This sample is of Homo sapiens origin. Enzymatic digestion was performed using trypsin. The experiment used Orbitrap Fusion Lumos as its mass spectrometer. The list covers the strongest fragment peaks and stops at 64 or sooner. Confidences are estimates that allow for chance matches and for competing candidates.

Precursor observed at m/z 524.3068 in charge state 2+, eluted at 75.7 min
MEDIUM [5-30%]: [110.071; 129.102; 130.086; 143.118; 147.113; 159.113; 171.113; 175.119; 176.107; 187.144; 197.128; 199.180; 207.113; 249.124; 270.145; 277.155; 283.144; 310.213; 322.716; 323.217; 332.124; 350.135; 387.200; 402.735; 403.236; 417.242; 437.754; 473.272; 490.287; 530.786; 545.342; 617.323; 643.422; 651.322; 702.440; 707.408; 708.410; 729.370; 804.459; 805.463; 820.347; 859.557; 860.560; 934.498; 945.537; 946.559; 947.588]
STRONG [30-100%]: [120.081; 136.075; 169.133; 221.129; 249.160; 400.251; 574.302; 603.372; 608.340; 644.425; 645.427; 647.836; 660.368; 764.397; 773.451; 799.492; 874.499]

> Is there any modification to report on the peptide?
Nope.

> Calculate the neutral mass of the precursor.
Using (m/z − 1.00728) × 2, the mass is 1046.599 Da.

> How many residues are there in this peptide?
9 residues long.

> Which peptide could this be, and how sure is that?
FTPVLTLEK (very high)

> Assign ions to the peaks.
147.113: y1
490.287: y4
603.372: y5
702.440: y6
799.492: y7
400.251: y7++
249.124: b2
129.102: y1-H2O
130.086: y1-NH3
221.129: a2
310.213: int(PVL)
120.081: immonium F
Further peaks fit a co-eluting peptide: LYFSDATLDKIER/3 at m/z 524.27, with y1 175.119, b2 277.155, y3 417.242, y4 545.342, y5 660.368, y6 773.451, y7 874.499, y8 945.537